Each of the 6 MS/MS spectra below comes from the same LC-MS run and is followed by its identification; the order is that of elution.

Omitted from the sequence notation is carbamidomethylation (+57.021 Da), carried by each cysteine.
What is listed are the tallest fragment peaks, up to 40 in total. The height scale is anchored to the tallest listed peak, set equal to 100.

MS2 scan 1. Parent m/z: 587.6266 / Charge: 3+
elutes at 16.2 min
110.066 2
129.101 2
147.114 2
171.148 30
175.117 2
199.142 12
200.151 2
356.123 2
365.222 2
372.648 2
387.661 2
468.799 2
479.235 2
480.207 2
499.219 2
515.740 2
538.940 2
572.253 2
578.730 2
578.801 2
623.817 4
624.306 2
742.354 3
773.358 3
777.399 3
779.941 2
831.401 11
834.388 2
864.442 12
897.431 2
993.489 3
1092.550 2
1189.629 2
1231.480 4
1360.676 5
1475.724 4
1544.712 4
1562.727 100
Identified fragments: {"y1 +K": 147.114, "y8": 777.399, "y9 +S": 864.442, "y10 +E": 993.489, "y11 +V": 1092.550, "y12 +P": 1189.629, "y13(2+) +G": 623.817, "y14 +N": 1360.676, "y15 +D": 1475.724, "y16 +S": 1562.727, "y17(2+) +V": 831.401, "b2 +VV": 199.142, "b9": 897.431, "y1-H2O": 129.101, "y16-H2O": 1544.712, "y16-NH3(2+)": 773.358, "a2": 171.148}
Candidates: {"VVSDNGPVESGSSVDGKK": 0.99}
Modifications: none; Molecular formula: C72H121N21O30; Mass error: -0.5 ppm; Bond coverage: 11 of 17; Precursor neutral mass: 1759.858 Da

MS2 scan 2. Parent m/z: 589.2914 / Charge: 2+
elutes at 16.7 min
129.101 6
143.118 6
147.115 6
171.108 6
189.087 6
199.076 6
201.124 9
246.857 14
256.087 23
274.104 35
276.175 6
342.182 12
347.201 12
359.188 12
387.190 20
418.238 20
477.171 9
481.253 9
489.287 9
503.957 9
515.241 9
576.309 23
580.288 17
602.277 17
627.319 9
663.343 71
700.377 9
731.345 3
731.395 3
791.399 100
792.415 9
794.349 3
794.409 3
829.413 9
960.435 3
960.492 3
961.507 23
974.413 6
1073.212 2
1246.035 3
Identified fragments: {"y3 +ATR": 347.201, "y4 +A": 418.238, "y5 +A": 489.287, "y6 +S": 576.309, "y7 +S": 663.343, "y8 +Q": 791.399, "y10 +GL": 961.507, "y10(2+)": 481.253, "b3 +DTG": 274.104, "b4 +L": 387.190, "b5 +Q": 515.241, "b6 +S": 602.277, "a2": 189.087, "prec-H2O(2+)": 580.288}
Candidates: {"DTGLQSSAAATR": 0.99}
Modifications: none; Molecular formula: C46H80N16O20; Mass error: -4.4 ppm; Bond coverage: 8 of 11; Precursor neutral mass: 1176.568 Da

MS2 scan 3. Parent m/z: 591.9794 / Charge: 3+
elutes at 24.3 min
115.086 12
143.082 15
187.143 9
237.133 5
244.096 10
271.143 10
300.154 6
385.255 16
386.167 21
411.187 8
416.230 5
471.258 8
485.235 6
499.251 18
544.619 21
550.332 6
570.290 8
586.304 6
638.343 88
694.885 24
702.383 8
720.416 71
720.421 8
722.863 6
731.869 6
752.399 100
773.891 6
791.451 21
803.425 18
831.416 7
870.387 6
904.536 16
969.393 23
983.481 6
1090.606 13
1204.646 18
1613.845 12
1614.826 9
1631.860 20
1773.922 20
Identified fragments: {"y3 +PIR": 385.255, "y6 +PTH": 720.416, "y7 +A": 791.451, "y8 +L": 904.536, "y10 +GE": 1090.606, "y11 +N": 1204.646, "y12(2+) +A": 638.343, "y13(2+) +I": 694.885, "y14(2+) +D": 752.399, "y15 +Q": 1631.860, "y15(3+)": 544.619, "b2 +AA": 143.082, "b3 +Q": 271.143, "b4 +D": 386.167, "b5 +I": 499.251, "b6 +A": 570.290, "b9 +NGE": 870.387, "b10 +L": 983.481, "y15-H2O": 1613.845, "y15-NH3": 1614.826, "a2": 115.086, "a5": 471.258, "prec-NH3(3+)": 586.304, "prec": 1773.922, "internal-DIA": 300.154}
Candidates: {"AAQDIANGELAPTHPIR": 0.99}
Modifications: none; Molecular formula: C76H124N24O25; Mass error: -0.3 ppm; Bond coverage: 10 of 16; Precursor neutral mass: 1772.916 Da

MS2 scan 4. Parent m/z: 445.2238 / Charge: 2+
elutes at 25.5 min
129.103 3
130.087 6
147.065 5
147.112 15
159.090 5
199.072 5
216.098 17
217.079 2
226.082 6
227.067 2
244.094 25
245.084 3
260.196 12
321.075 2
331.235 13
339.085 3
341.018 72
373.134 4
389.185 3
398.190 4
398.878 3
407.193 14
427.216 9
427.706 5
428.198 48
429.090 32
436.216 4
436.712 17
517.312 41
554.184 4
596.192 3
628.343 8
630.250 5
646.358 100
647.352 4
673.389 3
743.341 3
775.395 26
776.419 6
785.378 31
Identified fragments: {"y1 +K": 147.112, "y2 +L": 260.196, "y3 +A": 331.235, "y4 +W": 517.312, "y5 +E": 646.358, "y6 +E": 775.395, "b2 +NE": 244.094, "b3 +E": 373.134, "b5 +WA": 630.250, "b6 +L": 743.341, "y1-H2O": 129.103, "y1-NH3": 130.087, "y5-H2O": 628.343, "b2-H2O": 226.082, "b2-NH3": 227.067, "a2": 216.098, "prec-H2O(2+)": 436.216, "prec-NH3(2+)": 436.712, "W immonium": 159.090}
Candidates: {"NEEWALK": 0.99}
Modifications: none; Molecular formula: C40H60N10O13; Mass error: -1.2 ppm; Bond coverage: 6 of 6; Precursor neutral mass: 888.433 Da

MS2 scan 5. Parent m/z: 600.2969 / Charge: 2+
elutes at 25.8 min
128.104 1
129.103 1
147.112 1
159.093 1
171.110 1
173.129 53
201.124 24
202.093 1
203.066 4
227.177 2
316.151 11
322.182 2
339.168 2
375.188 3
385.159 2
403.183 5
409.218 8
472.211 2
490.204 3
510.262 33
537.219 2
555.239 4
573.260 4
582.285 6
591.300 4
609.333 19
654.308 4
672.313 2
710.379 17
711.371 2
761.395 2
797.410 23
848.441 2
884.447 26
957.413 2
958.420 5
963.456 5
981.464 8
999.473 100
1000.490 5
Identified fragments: {"y2 +FR": 322.182, "y3 +S": 409.218, "y4 +T": 510.262, "y5 +V": 609.333, "y6 +T": 710.379, "y7 +S": 797.410, "y8 +S": 884.447, "y9 +D": 999.473, "b2 +SL": 201.124, "b3 +D": 316.151, "b4 +S": 403.183, "y9-H2O": 981.464, "b5-H2O": 472.211, "b6-H2O": 573.260, "b7-H2O": 672.313, "a2": 173.129, "a4": 375.188, "prec-H2O(2+)": 591.300, "internal-DS": 203.066}
Candidates: {"SLDSSTVTSFR": 0.99}
Modifications: none; Molecular formula: C50H82N14O20; Mass error: -3.1 ppm; Bond coverage: 8 of 10; Precursor neutral mass: 1198.579 Da

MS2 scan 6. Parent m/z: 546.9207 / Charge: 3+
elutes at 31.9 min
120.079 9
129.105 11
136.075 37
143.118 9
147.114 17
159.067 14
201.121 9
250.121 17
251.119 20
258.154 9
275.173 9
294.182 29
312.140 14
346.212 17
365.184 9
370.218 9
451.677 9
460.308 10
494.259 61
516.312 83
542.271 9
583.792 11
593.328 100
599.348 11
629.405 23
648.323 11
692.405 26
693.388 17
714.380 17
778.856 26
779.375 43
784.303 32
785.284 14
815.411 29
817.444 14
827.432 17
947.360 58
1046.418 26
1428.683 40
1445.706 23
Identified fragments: {"y1 +K": 147.114, "y2 +F": 294.182, "y4 +AE": 494.259, "y5 +V": 593.328, "y6 +V": 692.405, "b7": 784.303, "b8 +Y": 947.360, "b9 +V": 1046.418, "F immonium": 120.079, "Y immonium": 136.075}
Candidates: {"SSHPMEDYVVAEFK": 0.90}
Modifications: none; Molecular formula: C73H107N17O24S; Mass error: +0.4 ppm; Bond coverage: 6 of 13; Precursor neutral mass: 1637.740 Da

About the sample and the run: Sample source (organism): Actinidia chinensis. The sample: material: extracellular vesicles from pollen; treatment: germinated pollen; medium: germination medium (10% sucrose, boric acid, calcium nitrate). Protease for the digest: trypsin. What were the spectra measured on? TripleTOF 6600.